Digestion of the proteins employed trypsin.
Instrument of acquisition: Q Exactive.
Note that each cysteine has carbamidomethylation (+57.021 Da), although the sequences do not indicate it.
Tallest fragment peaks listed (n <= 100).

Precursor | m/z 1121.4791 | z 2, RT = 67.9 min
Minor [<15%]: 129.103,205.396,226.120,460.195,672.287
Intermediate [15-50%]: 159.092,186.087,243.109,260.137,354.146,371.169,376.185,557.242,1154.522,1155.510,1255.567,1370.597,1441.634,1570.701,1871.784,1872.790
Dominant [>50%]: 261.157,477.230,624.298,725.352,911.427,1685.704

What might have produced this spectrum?
AGGGQWDEADTGWWTFTDNK (prob. 0.99)

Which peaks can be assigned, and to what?
* 261.157 = y2
* 376.185 = y3
* 477.230 = y4
* 624.298 = y5
* 725.352 = y6
* 911.427 = y7
* 1154.522 = y9
* 1255.567 = y10
* 1370.597 = y11
* 1441.634 = y12
* 1570.701 = y13
* 1685.704 = y14
* 1871.784 = y15
* 186.087 = b3
* 243.109 = b4
* 371.169 = b5
* 557.242 = b6
* 129.103 = y1-H2O
* 460.195 = y4-NH3
* 354.146 = b5-NH3
* 159.092 = immonium W
* 1872.790 = y15 iso1